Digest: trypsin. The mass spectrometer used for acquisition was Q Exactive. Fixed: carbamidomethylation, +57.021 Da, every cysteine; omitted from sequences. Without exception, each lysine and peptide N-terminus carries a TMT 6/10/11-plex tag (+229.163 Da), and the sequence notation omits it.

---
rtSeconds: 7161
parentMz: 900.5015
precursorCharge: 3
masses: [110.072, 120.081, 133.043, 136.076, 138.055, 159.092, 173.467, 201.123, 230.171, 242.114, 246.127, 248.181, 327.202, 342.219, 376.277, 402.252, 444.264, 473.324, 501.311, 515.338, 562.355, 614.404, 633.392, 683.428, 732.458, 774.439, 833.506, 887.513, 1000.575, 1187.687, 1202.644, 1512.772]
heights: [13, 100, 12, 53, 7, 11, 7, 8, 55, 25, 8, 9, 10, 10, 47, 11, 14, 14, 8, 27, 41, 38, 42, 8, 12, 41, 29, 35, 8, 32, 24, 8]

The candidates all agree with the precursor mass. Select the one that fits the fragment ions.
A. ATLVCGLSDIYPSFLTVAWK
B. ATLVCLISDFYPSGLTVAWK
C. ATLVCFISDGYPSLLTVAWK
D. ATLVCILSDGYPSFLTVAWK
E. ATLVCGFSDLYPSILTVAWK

Choice B, ATLVCLISDFYPSGLTVAWK. b and y ions matched to peaks: 9 for A, 13 for B, 9 for C, 11 for D and 9 for E.

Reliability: confident
Explained peaks:
| m/z | ion |
|---|---|
| 120.081 | immonium F |
| 230.171 | intact tag |
| 136.076 | immonium Y |
| 376.277 | y1+ |
| 633.392 | y3+ |
| 774.439 | b5+ |
| 562.355 | y2+ |
| 614.404 | b4+ |
| 887.513 | b6+ |
| 1187.687 | y9+ |
| 833.506 | y5+ |
| 515.338 | b3+ |
| 242.114 | int PSG |
| 1202.644 | b9+ |
| 133.043 | immonium C(cam) |
| 732.458 | y4+ |
| 159.092 | immonium W |
| 402.252 | b2+ |
| 1512.772 | b11+ |
| 201.123 | int IS |